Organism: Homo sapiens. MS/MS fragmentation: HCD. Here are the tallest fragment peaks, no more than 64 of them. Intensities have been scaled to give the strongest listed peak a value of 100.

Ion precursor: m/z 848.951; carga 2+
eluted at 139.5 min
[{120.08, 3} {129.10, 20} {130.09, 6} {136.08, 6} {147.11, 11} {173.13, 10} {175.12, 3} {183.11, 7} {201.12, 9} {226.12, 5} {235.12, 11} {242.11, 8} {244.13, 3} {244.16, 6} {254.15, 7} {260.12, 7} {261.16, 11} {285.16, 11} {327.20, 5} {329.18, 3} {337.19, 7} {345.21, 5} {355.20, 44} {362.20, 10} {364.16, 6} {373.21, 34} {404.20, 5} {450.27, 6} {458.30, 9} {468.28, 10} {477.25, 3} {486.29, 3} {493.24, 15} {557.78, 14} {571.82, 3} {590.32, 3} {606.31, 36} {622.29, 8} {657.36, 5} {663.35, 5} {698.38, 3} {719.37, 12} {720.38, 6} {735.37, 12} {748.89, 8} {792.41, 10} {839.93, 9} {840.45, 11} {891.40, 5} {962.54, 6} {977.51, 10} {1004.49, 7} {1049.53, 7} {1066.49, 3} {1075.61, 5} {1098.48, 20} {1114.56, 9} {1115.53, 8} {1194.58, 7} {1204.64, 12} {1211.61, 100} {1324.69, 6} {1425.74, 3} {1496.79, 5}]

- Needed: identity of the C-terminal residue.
  Residue: lysine (K).

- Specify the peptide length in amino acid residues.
  It has 15 residues.

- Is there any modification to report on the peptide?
  No reportable modification.

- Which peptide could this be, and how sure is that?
  1. ISATLPHEILEMTNK	99%

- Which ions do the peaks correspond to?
  y1 (147.11); y2 (261.16); y3 (362.20); y4 (493.24); y5 (622.29); y6 (735.37); y8 (977.51); y9 (1114.56); y9^2+ (557.78); y10 (1211.61); y10^2+ (606.31); y11 (1324.69); y12 (1425.74); y13 (1496.79); y13^2+ (748.89); y14^2+ (792.41); b2 (201.12); b4 (373.21); b5 (486.29); b9 (962.54); b10 (1075.61); b11 (1204.64); y1-H2O (129.10); y1-NH3 (130.09); y2-NH3 (244.13); y10-NH3 (1194.58); b2-H2O (183.11); b3-H2O (254.15); b4-H2O (355.20); b5-H2O (468.28); a2 (173.13); a3 (244.16); a4 (345.21); a5 (458.30); p-NH3^2+ (840.45); int. PH (235.12); int. SAT-H2O (242.11); int. SAT (260.12); int. PHE (364.16); int. LPHE (477.25); int. PHEIL (590.32); int. PHEILE (719.37)